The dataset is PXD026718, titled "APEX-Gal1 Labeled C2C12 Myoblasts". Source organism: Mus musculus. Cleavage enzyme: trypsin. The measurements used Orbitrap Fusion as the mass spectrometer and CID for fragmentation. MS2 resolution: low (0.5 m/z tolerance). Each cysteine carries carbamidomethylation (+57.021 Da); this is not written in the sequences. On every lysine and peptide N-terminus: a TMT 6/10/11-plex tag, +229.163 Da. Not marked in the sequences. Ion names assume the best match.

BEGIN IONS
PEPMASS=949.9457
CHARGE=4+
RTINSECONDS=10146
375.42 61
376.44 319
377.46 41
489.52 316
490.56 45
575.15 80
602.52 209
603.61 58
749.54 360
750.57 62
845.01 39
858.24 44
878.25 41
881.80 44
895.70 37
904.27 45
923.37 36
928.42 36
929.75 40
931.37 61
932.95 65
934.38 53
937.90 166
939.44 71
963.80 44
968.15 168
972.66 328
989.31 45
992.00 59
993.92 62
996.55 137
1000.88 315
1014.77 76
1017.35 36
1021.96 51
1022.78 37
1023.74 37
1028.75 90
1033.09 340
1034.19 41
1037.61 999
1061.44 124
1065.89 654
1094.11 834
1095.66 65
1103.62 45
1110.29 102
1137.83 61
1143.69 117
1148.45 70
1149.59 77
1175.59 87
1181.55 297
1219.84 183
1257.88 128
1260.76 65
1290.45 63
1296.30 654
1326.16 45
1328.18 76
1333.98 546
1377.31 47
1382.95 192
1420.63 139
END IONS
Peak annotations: [(1148.45, "y10"), (934.38, "y15^2"), (1021.96, "b16^2"), (1103.62, "b17^2 +Y"), (1175.59, "b9-H2O")]
Leading candidate: ALQCAAFDSQEFM(ox)GQLYQWEPFTEVQGSQR, 60%
Observed mass: 3795.754 Da